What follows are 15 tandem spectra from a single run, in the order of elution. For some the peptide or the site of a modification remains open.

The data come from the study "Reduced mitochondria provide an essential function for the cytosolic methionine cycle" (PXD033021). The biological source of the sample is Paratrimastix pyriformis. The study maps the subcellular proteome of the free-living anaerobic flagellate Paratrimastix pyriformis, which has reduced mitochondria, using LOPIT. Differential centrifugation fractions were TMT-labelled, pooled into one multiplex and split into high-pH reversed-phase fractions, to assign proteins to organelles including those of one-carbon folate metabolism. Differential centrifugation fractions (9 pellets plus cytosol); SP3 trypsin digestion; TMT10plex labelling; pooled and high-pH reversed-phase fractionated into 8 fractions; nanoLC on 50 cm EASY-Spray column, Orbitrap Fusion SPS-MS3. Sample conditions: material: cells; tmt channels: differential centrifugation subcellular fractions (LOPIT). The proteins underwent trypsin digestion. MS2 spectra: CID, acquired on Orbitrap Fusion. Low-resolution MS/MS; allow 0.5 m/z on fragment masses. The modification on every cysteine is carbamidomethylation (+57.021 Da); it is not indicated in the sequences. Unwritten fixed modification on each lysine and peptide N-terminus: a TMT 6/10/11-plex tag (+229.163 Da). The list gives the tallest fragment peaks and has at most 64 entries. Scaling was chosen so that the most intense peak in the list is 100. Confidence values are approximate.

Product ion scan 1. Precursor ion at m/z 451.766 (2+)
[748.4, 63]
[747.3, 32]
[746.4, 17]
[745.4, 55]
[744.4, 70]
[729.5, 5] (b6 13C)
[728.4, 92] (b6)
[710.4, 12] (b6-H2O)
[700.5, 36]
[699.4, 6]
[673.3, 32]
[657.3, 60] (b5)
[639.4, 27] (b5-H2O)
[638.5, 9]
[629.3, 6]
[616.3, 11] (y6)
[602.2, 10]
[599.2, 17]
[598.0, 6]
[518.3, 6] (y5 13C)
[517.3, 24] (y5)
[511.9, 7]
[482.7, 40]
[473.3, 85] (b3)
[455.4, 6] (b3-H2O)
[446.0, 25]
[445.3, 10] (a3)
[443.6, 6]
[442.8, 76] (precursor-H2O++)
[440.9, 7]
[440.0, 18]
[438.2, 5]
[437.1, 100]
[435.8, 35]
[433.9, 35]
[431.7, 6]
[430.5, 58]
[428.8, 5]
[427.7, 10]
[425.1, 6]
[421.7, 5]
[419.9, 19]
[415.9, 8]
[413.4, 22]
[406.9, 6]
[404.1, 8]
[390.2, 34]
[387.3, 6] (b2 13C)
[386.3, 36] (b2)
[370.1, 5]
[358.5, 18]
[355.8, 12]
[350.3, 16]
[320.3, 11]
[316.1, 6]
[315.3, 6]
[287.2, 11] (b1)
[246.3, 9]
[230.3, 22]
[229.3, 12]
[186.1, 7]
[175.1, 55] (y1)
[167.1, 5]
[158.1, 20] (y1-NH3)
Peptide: GVSPSAR (prob. 75%); else another sequence or form (prob. 25%)

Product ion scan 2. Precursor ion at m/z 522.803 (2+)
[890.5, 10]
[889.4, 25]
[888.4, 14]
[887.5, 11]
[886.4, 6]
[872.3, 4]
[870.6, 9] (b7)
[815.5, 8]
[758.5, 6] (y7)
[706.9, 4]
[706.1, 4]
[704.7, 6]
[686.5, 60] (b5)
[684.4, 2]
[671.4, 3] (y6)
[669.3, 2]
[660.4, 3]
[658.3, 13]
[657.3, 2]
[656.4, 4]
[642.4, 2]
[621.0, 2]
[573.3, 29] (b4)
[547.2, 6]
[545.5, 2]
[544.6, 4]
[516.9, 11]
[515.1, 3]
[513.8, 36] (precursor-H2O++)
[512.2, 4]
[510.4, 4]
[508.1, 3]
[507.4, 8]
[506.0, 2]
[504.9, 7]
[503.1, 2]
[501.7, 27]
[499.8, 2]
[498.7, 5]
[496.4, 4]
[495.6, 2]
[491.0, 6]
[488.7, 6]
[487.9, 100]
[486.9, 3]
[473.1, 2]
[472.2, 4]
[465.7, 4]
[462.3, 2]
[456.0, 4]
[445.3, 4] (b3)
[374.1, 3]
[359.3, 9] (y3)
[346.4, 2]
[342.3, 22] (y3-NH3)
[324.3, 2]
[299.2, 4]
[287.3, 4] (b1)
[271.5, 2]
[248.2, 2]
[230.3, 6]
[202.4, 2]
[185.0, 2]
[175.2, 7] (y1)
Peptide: GSAQIPSR (prob. 75%); else another sequence or form (prob. 25%)

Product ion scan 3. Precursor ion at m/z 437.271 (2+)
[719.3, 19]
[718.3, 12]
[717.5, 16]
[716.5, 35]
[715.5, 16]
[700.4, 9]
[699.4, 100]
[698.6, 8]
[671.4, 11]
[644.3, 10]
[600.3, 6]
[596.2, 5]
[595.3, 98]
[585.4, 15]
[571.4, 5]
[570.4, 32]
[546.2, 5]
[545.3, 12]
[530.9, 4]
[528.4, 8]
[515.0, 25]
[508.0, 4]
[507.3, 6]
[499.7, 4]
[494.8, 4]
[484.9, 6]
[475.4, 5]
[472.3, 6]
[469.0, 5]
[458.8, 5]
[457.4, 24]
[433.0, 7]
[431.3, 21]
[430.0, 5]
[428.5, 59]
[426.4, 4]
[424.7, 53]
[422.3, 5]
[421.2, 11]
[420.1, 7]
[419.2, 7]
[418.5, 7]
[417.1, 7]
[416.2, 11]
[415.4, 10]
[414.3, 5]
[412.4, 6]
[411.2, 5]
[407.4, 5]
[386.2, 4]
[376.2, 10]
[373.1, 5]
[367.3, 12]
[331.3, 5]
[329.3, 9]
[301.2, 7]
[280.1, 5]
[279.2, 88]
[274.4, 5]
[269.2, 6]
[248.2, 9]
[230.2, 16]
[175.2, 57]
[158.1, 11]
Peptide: no peptide assigned

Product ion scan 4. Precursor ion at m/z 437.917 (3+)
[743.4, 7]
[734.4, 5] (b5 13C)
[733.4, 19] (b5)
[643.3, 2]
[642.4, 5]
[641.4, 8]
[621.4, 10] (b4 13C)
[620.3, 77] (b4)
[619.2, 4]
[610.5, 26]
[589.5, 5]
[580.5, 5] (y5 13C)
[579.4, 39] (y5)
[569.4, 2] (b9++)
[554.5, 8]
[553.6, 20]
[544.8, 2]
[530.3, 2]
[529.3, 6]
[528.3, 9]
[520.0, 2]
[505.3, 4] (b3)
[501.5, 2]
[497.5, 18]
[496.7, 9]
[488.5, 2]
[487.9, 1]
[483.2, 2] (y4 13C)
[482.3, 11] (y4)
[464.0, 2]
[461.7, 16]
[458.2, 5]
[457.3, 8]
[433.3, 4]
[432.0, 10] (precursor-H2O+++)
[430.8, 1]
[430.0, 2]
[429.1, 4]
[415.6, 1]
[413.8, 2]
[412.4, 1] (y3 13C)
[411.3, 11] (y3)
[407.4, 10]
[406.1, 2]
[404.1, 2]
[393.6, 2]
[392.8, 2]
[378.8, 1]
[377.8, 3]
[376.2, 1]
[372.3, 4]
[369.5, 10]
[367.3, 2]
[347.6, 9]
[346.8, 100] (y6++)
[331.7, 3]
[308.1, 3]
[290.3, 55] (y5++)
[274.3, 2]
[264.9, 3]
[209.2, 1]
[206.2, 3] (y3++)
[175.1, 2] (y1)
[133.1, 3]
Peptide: GFADLPAHVR (prob. 95%)
Elemental formula: C57[13C]4H95N16[15N]O15
Intensity explained: 59%
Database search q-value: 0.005
Taxon: Paratrimastix pyriformis

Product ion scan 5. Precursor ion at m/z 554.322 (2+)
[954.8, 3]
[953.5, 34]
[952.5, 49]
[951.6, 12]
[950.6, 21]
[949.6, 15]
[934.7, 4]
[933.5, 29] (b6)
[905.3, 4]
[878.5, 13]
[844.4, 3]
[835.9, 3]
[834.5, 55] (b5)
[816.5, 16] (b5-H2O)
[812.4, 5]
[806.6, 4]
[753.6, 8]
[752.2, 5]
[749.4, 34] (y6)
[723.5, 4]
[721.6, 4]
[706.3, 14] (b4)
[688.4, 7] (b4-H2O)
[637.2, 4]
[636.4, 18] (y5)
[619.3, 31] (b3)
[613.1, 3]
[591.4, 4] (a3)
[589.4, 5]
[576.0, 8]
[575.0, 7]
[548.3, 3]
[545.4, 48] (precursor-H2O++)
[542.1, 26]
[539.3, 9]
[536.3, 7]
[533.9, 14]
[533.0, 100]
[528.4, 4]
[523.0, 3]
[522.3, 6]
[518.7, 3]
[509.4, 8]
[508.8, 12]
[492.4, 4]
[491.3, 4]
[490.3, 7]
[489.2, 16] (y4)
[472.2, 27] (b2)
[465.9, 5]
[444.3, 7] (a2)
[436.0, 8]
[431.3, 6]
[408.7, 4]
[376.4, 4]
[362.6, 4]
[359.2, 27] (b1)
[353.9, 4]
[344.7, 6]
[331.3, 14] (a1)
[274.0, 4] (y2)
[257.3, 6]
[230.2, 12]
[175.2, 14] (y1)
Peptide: EIFSQVR (prob. 90%)
Elemental formula: C47[13C]4H83N12[15N]O14
Intensity explained: 43%
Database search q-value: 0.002
Taxon: Paratrimastix pyriformis

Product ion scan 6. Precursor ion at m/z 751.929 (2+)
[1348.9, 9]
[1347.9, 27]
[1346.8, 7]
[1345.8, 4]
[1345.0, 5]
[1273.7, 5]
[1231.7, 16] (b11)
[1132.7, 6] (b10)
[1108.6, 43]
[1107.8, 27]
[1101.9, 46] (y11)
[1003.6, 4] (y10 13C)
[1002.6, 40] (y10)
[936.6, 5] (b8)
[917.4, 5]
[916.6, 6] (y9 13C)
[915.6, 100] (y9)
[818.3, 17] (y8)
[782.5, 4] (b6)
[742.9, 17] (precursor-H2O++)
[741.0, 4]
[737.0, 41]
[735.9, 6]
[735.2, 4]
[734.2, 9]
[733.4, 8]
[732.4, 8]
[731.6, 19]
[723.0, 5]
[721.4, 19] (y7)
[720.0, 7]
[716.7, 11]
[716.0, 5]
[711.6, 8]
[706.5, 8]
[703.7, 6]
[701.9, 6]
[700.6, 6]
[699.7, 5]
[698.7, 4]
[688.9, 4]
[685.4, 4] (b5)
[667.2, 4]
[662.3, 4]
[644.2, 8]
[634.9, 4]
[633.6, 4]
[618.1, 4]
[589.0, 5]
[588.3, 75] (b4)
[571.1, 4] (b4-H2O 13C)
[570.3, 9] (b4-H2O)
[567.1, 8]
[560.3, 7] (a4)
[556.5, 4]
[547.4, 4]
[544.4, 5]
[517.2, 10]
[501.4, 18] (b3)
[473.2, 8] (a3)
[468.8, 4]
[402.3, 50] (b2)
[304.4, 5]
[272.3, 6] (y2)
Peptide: GDVSPPPGPVVPR (prob. 95%)
Elemental formula: C65[13C]4H112N17[15N]O19
Intensity explained: 55%
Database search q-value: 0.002
Taxon: Paratrimastix pyriformis

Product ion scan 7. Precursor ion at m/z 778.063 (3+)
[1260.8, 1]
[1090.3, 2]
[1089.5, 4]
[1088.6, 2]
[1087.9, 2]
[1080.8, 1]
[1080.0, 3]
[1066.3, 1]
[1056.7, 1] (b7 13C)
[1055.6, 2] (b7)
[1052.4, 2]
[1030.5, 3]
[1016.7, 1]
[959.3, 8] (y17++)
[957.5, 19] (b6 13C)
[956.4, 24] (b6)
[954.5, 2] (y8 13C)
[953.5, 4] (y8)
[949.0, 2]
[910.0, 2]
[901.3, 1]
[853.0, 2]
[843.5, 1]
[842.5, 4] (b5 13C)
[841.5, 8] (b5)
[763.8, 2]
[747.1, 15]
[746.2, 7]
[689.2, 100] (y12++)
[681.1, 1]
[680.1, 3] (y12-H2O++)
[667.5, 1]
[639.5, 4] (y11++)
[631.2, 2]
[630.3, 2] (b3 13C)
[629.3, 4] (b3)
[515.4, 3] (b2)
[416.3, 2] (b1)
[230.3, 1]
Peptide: WVNPDDVPARPTTGCYVR (prob. 90%)
Elemental formula: C100[13C]4H159N28[15N]O30S
Intensity explained: 76%
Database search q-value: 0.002
Taxon: Paratrimastix pyriformis

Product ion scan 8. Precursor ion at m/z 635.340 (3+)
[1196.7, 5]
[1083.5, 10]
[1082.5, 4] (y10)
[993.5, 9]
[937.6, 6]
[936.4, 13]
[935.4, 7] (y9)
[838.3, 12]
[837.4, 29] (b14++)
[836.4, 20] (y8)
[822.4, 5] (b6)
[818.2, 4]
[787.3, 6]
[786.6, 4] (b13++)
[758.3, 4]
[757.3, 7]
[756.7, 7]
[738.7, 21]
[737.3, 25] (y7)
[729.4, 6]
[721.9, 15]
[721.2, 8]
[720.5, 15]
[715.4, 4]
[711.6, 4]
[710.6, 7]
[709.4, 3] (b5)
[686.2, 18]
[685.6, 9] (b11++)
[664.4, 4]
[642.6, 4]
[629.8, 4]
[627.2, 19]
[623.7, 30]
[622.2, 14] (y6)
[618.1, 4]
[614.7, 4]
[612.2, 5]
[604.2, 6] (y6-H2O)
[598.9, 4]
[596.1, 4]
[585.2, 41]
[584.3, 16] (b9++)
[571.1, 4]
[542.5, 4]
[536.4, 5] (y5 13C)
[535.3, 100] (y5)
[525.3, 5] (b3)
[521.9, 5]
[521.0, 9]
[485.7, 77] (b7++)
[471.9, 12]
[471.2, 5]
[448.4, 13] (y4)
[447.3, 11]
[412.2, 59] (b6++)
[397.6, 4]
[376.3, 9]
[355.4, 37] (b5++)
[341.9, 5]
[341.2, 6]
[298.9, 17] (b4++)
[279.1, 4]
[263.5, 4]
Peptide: GTHAIIFVVDSSDTGR (prob. 99%)
Elemental formula: C80[13C]4H135N22[15N]O27
Intensity explained: 54%
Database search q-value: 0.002
Taxon: Paratrimastix pyriformis

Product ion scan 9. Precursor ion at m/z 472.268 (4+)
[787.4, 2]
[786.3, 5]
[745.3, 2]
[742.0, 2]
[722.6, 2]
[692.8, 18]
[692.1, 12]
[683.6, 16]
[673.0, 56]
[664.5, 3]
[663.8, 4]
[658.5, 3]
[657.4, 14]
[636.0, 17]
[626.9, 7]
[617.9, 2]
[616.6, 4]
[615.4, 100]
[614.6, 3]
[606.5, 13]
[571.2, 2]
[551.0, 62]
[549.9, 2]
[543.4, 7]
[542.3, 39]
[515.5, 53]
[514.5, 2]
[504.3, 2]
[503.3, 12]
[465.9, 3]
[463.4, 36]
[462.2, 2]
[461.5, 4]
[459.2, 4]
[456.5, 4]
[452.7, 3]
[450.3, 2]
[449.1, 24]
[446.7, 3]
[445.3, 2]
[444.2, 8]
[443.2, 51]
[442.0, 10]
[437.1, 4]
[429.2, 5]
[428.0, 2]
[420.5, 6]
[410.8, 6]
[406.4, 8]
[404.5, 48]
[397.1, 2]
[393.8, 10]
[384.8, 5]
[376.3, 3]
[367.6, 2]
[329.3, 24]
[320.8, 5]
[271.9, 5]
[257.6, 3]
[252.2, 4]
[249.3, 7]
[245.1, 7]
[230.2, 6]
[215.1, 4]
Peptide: no confident match

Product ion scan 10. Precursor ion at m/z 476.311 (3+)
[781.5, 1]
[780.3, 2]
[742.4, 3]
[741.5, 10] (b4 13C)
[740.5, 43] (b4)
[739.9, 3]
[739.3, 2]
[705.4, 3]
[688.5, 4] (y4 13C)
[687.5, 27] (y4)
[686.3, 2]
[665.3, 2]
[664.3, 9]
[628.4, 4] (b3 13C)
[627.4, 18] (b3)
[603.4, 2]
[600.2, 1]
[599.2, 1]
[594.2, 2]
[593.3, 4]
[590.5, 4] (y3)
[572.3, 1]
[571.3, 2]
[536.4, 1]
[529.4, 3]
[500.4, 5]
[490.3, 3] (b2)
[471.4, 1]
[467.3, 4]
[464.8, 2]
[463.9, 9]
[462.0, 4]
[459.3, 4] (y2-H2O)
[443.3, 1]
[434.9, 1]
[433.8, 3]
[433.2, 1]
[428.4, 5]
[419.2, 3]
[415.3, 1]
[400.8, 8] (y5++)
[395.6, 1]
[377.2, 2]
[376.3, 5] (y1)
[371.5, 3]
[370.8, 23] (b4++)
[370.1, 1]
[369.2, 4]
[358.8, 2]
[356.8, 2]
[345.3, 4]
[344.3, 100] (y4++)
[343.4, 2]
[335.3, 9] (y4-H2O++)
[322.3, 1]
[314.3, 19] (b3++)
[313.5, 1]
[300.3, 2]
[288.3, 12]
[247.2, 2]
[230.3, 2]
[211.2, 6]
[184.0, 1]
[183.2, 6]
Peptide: FLHIPITK (prob. 90%)
Elemental formula: C64[13C]8H117N13[15N]2O14
Intensity explained: 67%
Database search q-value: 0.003
Taxon: Paratrimastix pyriformis

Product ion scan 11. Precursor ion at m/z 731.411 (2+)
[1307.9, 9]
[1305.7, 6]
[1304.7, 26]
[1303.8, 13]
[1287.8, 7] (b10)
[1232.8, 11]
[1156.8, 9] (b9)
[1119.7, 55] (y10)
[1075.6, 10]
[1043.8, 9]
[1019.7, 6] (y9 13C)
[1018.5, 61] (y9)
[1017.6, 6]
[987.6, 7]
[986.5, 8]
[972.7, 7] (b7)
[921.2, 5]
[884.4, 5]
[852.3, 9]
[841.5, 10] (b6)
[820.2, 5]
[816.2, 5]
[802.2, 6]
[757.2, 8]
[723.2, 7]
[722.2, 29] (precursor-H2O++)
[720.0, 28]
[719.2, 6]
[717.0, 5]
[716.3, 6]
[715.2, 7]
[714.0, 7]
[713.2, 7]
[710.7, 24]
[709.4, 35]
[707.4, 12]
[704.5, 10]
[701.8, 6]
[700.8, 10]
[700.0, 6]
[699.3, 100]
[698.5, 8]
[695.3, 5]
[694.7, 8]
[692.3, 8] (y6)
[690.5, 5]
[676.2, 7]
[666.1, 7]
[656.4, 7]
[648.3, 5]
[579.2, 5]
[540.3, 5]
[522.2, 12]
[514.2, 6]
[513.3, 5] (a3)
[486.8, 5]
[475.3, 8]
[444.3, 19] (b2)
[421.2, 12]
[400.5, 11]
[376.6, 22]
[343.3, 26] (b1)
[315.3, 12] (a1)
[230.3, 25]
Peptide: ITPTQAMALMR (prob. 99%)
Elemental formula: C60[13C]4H113N16[15N]O17S2
Intensity explained: 30%
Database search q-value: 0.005
Taxon: Paratrimastix pyriformis

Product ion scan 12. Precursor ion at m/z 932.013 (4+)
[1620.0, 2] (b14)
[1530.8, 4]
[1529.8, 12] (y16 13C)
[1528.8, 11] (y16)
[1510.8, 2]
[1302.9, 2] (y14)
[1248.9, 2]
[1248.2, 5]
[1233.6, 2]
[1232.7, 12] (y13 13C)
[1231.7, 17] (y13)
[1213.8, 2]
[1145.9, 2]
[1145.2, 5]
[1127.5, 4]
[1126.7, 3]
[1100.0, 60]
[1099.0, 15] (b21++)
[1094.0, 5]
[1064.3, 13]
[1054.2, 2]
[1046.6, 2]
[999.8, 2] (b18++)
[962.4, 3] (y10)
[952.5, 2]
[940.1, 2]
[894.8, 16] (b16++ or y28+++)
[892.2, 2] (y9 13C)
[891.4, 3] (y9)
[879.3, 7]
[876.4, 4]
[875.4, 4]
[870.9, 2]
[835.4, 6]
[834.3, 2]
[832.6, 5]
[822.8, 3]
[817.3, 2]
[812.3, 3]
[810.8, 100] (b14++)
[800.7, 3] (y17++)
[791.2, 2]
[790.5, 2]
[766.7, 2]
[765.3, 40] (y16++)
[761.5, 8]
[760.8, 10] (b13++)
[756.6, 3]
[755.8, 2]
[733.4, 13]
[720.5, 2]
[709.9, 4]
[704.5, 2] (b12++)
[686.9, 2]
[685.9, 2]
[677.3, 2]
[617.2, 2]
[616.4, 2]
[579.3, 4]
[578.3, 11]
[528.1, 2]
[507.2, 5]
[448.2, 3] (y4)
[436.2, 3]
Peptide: GPAGLLAFSHNLLVPAPLGAAPEAPATATAEAATATR (prob. 90%)
Elemental formula: C164[13C]4H271N44[15N]O50
Intensity explained: 53%
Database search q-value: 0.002
Taxon: Paratrimastix pyriformis

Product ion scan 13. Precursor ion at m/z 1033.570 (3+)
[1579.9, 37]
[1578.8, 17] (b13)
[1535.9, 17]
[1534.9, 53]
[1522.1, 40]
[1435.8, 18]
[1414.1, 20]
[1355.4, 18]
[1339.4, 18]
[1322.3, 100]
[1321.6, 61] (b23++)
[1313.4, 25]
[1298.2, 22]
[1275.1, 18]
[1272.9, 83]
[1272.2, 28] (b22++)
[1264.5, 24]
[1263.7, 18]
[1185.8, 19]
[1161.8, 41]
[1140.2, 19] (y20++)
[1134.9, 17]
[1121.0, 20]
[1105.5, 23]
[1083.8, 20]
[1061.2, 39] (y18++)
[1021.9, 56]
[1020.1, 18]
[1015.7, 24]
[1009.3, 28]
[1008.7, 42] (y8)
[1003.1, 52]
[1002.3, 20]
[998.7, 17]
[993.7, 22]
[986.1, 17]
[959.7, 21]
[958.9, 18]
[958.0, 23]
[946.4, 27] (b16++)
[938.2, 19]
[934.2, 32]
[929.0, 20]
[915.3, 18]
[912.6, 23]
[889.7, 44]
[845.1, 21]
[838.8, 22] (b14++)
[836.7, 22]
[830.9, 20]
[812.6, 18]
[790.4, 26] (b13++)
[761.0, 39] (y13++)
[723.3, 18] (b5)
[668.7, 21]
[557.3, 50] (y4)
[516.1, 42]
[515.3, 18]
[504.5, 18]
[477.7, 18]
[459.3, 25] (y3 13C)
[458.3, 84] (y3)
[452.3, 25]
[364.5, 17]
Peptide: ALDPPPTGMLLNEPQSSLPLQIVPWR (prob. 90%)
Elemental formula: C139[13C]4H229N34[15N]O39S
Intensity explained: 27%
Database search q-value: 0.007
Taxon: Paratrimastix pyriformis

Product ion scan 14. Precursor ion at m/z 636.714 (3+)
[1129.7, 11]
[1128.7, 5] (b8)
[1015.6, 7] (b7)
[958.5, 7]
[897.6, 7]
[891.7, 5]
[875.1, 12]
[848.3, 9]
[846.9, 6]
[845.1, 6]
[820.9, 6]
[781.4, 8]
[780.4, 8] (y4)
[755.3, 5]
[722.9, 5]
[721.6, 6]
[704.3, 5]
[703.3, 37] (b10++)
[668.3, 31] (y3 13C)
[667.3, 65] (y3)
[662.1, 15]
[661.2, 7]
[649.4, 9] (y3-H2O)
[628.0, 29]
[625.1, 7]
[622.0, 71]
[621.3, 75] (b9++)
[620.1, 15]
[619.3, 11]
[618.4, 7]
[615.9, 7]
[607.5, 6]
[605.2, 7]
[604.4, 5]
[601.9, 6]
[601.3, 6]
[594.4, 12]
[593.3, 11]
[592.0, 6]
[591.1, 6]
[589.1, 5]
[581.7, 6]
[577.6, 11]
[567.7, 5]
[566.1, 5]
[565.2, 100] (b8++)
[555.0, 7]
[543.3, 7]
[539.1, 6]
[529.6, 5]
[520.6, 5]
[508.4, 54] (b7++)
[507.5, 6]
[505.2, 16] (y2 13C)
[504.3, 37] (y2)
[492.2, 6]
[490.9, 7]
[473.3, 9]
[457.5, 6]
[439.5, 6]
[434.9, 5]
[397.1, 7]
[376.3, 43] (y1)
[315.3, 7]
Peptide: FPDEIIALIYQK (prob. 90%)
Elemental formula: C86[13C]8H148N16[15N]2O23
Intensity explained: 52%
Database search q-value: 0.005
Taxon: Paratrimastix pyriformis

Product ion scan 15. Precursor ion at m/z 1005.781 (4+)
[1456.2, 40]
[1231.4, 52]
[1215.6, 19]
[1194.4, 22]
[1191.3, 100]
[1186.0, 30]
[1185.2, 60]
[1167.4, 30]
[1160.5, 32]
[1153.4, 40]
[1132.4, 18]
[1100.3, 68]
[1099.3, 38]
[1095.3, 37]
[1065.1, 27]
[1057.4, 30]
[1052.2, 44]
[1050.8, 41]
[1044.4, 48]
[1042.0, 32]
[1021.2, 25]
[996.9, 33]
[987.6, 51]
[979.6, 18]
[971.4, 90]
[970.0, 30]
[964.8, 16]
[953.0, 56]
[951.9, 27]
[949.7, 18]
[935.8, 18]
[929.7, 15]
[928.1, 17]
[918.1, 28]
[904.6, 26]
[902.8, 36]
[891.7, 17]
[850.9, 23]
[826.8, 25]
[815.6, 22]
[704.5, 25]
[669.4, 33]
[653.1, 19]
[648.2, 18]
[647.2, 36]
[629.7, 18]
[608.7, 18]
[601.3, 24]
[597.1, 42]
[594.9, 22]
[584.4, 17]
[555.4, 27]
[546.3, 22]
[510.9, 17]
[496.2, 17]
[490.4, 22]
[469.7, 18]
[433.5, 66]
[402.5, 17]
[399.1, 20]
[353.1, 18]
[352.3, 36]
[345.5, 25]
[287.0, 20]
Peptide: none found